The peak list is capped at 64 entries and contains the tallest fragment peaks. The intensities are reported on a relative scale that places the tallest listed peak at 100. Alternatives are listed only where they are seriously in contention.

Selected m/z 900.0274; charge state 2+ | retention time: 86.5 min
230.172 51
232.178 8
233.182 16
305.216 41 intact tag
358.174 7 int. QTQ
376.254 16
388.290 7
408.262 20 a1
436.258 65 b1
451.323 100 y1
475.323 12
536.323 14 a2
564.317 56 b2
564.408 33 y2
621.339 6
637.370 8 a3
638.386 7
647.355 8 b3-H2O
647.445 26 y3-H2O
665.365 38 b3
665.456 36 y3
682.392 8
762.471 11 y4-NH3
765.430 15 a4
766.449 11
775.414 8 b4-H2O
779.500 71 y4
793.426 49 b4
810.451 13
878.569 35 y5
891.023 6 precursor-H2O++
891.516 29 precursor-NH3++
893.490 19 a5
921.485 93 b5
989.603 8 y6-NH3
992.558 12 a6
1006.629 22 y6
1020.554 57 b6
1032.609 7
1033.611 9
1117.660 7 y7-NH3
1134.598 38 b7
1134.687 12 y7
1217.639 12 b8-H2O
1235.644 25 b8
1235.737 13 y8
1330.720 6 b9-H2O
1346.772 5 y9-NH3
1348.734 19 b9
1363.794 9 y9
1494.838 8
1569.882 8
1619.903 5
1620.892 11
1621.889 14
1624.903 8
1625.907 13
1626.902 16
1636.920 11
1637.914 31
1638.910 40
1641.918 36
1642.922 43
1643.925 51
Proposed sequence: [TMTpro]-MQTQQVNTLK[TMTpro], probability 0.99
Calculated monoisotopic mass: 1798.0268 Da
Bond coverage: 9 of 9
Protein match: Rho-associated protein kinase 2 (Rock2, P70336)

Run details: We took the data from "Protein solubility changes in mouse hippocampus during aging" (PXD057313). Sampled organism(s): Mus musculus. Recorded for this sample: run type: fraction series; material: hippocampus; fraction: 6. Proteins were digested with trypsin. Spectra were recorded on Orbitrap Exploris 480 using HCD fragmentation.